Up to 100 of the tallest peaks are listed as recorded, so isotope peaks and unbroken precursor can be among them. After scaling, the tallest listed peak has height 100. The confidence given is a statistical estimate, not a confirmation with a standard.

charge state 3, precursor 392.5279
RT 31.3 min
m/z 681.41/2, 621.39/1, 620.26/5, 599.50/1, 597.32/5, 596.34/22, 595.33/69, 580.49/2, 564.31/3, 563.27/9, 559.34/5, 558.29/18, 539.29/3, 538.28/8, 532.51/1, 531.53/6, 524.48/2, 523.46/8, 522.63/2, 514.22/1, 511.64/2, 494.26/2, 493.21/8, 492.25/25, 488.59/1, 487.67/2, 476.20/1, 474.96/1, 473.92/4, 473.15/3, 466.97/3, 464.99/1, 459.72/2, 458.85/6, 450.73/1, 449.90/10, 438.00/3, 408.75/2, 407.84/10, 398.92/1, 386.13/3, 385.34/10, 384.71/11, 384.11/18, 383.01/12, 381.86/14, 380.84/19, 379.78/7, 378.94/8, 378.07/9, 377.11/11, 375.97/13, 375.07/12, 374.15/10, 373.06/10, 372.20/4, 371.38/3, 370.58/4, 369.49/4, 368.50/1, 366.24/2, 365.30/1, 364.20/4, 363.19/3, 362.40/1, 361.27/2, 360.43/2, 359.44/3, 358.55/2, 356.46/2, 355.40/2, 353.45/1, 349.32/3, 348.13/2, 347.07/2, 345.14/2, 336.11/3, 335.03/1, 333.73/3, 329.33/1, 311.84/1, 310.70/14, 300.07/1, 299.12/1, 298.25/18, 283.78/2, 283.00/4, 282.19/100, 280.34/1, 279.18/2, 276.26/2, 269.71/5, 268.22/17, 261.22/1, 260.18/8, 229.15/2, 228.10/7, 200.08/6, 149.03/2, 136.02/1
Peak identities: 260.18 (y2); 282.19 (b6-H2O^2+); 298.25 (y5^2+); 310.70 (b7-H2O^2+); 333.73 (y6^2+); 375.07 (y3); 449.90 (b9-H2O^2+); 492.25 (b5-H2O); 493.21 (b5-H2O isotope); 538.28 (y4); 539.29 (y4 isotope); 563.27 (b6-H2O); 564.31 (b6-H2O isotope); 595.33 (y5); 596.34 (y5 isotope)
Candidate: ETAHAAGYDLK
Probability correct: 99%
Molecular formula: C51H78N14O18
Calculated mass: 1174.5619 Da
Precursor mass error: +0.0 ppm
Bonds covered: 5 of 10
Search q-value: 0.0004

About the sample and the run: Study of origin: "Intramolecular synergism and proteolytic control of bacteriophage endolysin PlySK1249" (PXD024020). The study's record names Streptococcus agalactiae FSL S3-026 and Streptococcus dysgalactiae subsp. equisimilis SK1249. The study examines how the multidomain architecture of the Streptococcus dysgalactiae phage endolysin PlySK1249 (amidase, LysM binding and CHAP endopeptidase domains) contributes to lysis and how host cell wall proteases cleave it. LC-MS/MS was used for three purposes: peptidoglycan digests from the full enzyme and truncated constructs, gel bands of proteolysed endolysin, and size-exclusion fractions of a cell wall protein extract, to identify the proteases. Enzyme used for proteolysis: trypsin. MS2 resolution: low (0.5 m/z tolerance).